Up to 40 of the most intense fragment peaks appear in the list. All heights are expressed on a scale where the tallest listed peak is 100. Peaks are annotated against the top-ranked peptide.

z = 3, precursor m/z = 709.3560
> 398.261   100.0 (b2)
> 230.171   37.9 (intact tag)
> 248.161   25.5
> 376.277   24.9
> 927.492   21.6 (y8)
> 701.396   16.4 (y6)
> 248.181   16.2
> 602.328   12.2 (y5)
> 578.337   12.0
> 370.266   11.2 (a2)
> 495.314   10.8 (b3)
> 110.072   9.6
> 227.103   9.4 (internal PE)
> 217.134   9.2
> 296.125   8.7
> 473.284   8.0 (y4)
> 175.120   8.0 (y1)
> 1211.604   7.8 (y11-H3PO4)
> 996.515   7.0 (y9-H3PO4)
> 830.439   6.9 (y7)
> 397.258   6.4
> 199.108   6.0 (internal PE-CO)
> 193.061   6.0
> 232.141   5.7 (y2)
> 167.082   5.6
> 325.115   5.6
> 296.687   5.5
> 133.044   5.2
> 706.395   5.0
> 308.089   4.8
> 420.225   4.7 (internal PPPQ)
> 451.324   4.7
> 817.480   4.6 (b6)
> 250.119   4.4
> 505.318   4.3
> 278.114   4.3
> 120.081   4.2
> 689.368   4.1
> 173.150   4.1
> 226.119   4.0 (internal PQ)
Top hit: (+229.16)-PAPPPQSQS(+79.97)PEVEQLGR (90%); or (+229.16)-PAPPPQS(+79.97)QSPEVEQLGR (5%)
Positional isomers that this scan does not fully resolve.
Modifications: a TMT 6/10/11-plex tag on the N-terminus and phosphorylation on S9; Chemical formula: C86[13C]4H146N24[15N]O32P; Share of listed intensity explained: 61%; Precursor neutral mass: 2125.046 Da

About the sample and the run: Taxon: Mus musculus. The sample: strain: C57BL/6J; material: pancreatic islets.